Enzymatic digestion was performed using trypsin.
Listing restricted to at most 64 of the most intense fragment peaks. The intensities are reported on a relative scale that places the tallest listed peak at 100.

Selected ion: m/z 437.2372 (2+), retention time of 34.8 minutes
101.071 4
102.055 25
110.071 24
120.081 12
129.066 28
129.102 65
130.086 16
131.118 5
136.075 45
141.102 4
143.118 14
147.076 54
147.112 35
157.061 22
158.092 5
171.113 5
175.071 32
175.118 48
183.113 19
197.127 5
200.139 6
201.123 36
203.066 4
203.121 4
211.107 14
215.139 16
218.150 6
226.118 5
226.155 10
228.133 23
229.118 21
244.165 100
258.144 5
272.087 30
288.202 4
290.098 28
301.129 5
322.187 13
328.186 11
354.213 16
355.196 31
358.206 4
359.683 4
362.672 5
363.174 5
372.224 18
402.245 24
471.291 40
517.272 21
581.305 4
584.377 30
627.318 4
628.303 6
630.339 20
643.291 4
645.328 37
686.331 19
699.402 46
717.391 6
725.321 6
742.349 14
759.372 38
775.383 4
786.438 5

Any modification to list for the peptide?
Modifications to report: none.

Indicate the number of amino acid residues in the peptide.
Number of residues: 8.

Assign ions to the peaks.
101.071,Imm-Q
129.102,y1-H2O
130.086,y1-NH3
147.076,a2
147.112,y1
157.061,b2-H2O
175.071,b2
226.155,y2-H2O
244.165,y2
272.087,b3-H2O
290.098,b3
328.186,internal-DIV
354.213,y3-H2O
355.196,y3-NH3
372.224,y3
471.291,y4
584.377,y5
699.402,y6
786.438,y7

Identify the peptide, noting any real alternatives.
SSDIVQPK 0.99

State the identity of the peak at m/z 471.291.
That's y4 at m/z 471.291, in other words the last 4 residues (VQPK), charge 1+.

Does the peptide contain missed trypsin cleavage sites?
None present.

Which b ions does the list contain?
b2 and b3.